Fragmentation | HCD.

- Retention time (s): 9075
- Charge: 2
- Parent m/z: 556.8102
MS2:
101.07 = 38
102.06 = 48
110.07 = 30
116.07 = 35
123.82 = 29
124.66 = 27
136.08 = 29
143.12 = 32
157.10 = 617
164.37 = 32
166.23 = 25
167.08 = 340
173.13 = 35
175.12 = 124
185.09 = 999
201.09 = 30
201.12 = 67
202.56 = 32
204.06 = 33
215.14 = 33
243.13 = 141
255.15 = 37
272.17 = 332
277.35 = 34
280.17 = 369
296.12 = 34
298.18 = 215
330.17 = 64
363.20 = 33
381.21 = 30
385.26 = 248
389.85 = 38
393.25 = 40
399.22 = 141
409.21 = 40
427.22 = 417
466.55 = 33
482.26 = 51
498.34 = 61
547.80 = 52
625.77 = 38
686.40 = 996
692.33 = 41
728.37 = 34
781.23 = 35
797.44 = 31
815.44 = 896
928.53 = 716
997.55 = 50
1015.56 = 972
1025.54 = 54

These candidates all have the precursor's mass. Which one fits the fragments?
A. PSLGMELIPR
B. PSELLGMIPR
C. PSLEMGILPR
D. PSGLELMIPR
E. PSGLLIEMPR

Which one? C, PSLEMGILPR. Totals of matched b and y ions: 10 for A, 9 for B, 12 for C, 7 for D and 5 for E.

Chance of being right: 0.99
Peak identities:
ion	m/z
immonium E	102.06
a2+	157.10
b2-H2O+	167.08
int SL-CO	173.13
y1+	175.12
b2+	185.09
int SL	201.12
int LE-CO	215.14
int LE	243.13
y2-NH3+	255.15
y2+	272.17
b3-H2O+	280.17
b3+	298.18
int SLE	330.17
y3+	385.26
y7-H2O++	399.22
b4-H2O+	409.21
b4+	427.22
y4+	498.34
p-H2O++	547.80
y6+	686.40
b7+	728.37
y7-H2O+	797.44
y7+	815.44
y8+	928.53
y9-H2O+	997.55
y9+	1015.56